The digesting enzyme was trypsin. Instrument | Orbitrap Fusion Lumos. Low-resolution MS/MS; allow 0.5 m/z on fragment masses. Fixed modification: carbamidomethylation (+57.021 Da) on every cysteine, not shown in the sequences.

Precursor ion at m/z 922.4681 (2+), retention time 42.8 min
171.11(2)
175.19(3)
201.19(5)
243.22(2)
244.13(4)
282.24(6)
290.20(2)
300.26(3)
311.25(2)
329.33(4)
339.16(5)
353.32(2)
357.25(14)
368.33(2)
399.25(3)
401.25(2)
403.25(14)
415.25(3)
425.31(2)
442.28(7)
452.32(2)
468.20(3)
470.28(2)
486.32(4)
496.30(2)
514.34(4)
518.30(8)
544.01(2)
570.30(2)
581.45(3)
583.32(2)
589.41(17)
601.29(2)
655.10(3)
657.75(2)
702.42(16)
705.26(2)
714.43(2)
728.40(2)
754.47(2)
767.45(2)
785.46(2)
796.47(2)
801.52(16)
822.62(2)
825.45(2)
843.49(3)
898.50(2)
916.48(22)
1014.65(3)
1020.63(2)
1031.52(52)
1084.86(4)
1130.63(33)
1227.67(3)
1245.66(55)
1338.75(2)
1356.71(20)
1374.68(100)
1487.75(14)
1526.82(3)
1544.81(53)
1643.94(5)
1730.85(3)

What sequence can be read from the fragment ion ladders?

Precursor m/z 922.4681, charge 2+, neutral mass 1842.922 Da.

y series, read from the C-terminus, starting from water plus a proton (19.018):
y1 175.19: +156.17 = R
y2 290.20: +115.01 = D
y3 403.25: +113.05 = L/I
y4 518.30: +115.05 = D
y5 589.41: +71.11 = A
y6 702.42: +113.01 = L/I
y7 801.52: +99.10 = V
y8 916.48: +114.96 = D
y9 1031.52: +115.04 = D
y10 1130.63: +99.11 = V
y11 1245.66: +115.03 = D
y12 1374.68: +129.02 = E
y13 1487.75: +113.07 = L/I
y14 1544.81: +57.06 = G
y15 1643.94: +99.13 = V
y16 1730.85: +86.91 = S
Going from the last y ion to the whole peptide (MH+): 113.08 = L/I

b ladder, read from the N-terminal end, beginning with a proton (1.007):
b2 201.19: +200.18 = a gap that may be A + E, or L/I + S, or T + V (this step gives no order)
b3 300.26: +99.07 = V
b4 357.25: +56.99 = G
b5 470.28: +113.03 = L/I
b7 714.43: +244.15 = a gap that may be D + E, or F + P, or L/I + M, or M(+15.99) + P (this step gives no order)

matched_peptide = LSVGIEDVDDVIADLDR; calculated_mass = 1842.921 Da. Caveat: nothing in these steps tells L from I.

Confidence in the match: 0.99
Peaks accounted for: y1+ = 175.19, b2+ = 201.19, b3-H2O+ = 282.24, y2+ = 290.20, b3+ = 300.26, a4+ = 329.33, b4-H2O+ = 339.16, b4+ = 357.25, y3+ = 403.25, a5+ = 442.28, b5-H2O+ = 452.32, b5+ = 470.28, y4+ = 518.30, b6-H2O+ = 581.45, y5+ = 589.41, y6+ = 702.42, b7+ = 714.43, b8-NH3+ = 796.47, y7+ = 801.52, y8-H2O+ = 898.50, y8+ = 916.48, y9-NH3+ = 1014.65, y9+ = 1031.52, y10+ = 1130.63, y11+ = 1245.66, y12-H2O+ = 1356.71, y12+ = 1374.68, y13+ = 1487.75, y14+ = 1544.81, y15+ = 1643.94, y16+ = 1730.85